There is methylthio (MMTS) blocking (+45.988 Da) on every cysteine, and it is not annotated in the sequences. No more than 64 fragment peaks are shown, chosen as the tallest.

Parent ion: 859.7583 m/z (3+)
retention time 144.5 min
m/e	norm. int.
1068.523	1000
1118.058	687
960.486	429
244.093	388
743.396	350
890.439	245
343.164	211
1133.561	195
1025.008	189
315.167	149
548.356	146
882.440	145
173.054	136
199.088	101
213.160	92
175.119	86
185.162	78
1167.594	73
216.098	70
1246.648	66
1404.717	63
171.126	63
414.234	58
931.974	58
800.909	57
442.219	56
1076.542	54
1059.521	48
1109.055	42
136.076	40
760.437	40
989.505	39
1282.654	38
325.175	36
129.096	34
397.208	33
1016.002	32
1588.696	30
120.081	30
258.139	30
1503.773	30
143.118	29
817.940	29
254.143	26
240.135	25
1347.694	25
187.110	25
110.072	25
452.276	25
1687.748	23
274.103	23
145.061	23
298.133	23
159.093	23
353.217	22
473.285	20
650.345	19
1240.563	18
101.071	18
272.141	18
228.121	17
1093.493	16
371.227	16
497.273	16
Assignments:
120.08 Imm-F
136.08 Imm-Y
145.06 a2
173.05 b2
175.12 y1
216.10 a3
244.09 b3
274.10 int. SEG
315.17 a4
343.16 b4
548.36 y4
650.35 y10(2+)
743.40 y12(2+)
760.44 y6
800.91 y13(2+)
882.44 y14(2+)
931.97 y15(2+)
960.49 y16(2+)
1016.00 y17-H2O(2+)
1025.01 y17(2+)
1059.52 y18-H2O(2+)
1068.52 y18(2+)
1109.06 y19-H2O(2+)
1118.06 y19(2+)
1167.59 y20(2+)
1282.65 y10-NH3
Interpretation: N(deam)GAVVSEGVYDSVYYGRPDLLFR
Certainty: 98%
Formula: C117H173N29O37; Theoretical neutral mass: 2576.2547 Da; Precursor error: -0.6 ppm; Bond coverage: 14 of 22; Precursor neutral mass: 2576.253 Da; Order not shown by the fragments: N1-G2, S12-V13, Y14-R17, P18-D19, L20-F22

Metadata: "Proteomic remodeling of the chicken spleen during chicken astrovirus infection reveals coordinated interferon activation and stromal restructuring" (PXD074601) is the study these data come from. Sampled organism(s): Gallus gallus. Conditions of this sample: strain: specific-pathogen-free White Leghorn; material: spleen; time: 4 days post-infection. Protease used: trypsin. Note that the instrument was Q Exactive.